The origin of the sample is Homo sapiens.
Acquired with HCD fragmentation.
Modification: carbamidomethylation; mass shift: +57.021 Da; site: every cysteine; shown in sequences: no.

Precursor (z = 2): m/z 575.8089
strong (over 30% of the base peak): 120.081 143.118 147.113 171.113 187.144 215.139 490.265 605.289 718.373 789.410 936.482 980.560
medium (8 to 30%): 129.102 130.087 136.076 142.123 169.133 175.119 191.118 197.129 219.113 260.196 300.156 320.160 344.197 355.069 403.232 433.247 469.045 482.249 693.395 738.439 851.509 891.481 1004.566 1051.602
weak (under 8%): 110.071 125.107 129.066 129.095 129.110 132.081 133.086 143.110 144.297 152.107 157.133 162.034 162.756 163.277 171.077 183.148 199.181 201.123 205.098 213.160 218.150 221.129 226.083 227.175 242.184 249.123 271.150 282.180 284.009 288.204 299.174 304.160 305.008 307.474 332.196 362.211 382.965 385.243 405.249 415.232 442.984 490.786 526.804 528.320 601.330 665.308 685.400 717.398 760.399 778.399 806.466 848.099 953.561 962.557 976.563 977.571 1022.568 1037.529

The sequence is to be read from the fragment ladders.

The precursor appears at m/z 575.8089 with charge 2+; its neutral mass is 1149.603 Da.

Series: y; read from: C-terminus; start: water plus a proton (19.018):
y1 175.119: +156.101 = R
y2 304.160: +129.041 = E
y3 403.232: +99.072 = V
y4 490.265: +87.033 = S
y5 605.289: +115.024 = D
y6 718.373: +113.084 = L/I
y7 789.410: +71.037 = A
y8 936.482: +147.072 = F
y9 1037.529: +101.047 = T
MH+ exceeds the last y ion by 113.08, corresponding to L/I

b ladder (N-terminus first), start = proton (1.007):
b2 215.139: +214.132 = a gap that may be L/I + T (this step gives no order)
b3 362.211: +147.072 = F
b4 433.247: +71.036 = A

The match is the peptide LTFALDSVER. Its calculated mass is 1149.603 Da. Telling L from I takes more than these masses.

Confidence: secure
Labelled peaks:
- 120.08: F immonium
- 175.12: y_1
- 187.14: a_2
- 191.12: FA-CO internal
- 197.13: b_2-H2O
- 215.14: b_2
- 219.11: FA internal
- 221.13: TF-CO internal
- 249.12: TF internal
- 300.16: ALD internal
- 304.16: y_2
- 320.16: TFA internal
- 332.20: FAL internal
- 344.20: b_3-H2O
- 362.21: b_3
- 403.23: y_3
- 405.25: a_4
- 415.23: b_4-H2O
- 433.25: b_4
- 490.27: y_4
- 528.32: b_5-H2O
- 605.29: y_5
- 718.37: y_6
- 789.41: y_7
- 936.48: y_8
- 1037.53: y_9